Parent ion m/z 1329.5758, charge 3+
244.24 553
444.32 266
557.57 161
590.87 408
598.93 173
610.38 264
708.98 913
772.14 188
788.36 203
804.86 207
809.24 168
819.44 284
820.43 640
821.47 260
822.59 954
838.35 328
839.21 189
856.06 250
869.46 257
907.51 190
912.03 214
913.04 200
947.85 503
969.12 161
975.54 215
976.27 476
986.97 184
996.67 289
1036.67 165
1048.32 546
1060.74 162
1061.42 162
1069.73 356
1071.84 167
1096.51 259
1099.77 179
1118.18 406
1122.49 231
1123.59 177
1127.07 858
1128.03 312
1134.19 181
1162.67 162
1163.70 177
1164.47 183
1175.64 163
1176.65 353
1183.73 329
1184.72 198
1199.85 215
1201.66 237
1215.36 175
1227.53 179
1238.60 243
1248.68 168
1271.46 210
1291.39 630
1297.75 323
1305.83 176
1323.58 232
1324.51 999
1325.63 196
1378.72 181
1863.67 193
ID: YVESDDEKPLDDETVNEDASNENSENDITM[Oxidation]QSLPK [probable]
Molecular formula: C162H252N42O73S
Calculated monoisotopic mass: 3985.7019 Da
Error: +0.9 ppm
Share of listed intensity explained: 27%
Precursor neutral mass: 3985.706 Da
Order not shown by the fragments: Y1-E7, K8-L10, D11-N16, E17-D18, S20-N21, E22-N23, S24-E25, D27-I28, T29-Q31, S32-L33, P34-K35
Peak annotations: y7 820.43; y2 244.24; y9 1048.32; y17++ 947.85; y19++ 1069.73; b10 1176.65; b21++ 1183.73; b7 838.35; y4 444.32; y7 M+1 821.47; precursor-H2O+++ 1323.58; y16++ 912.03; b7 M+1 839.21; y12 1378.72; y10 1162.67

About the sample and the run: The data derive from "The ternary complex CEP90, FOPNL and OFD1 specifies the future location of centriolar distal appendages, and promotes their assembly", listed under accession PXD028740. Sample species: Homo sapiens. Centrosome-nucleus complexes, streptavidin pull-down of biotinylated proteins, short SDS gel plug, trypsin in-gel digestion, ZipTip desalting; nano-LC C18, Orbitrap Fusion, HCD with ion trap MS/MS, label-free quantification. Experimental condition: strain: HEK293 Flp-In T-REx; material: centrosome-nucleus complexes; extract: streptavidin pull-down (BioID). Enzyme used for proteolysis: trypsin. Acquisition: CID on Orbitrap Fusion. Expect fragment mass errors of up to 0.5 m/z.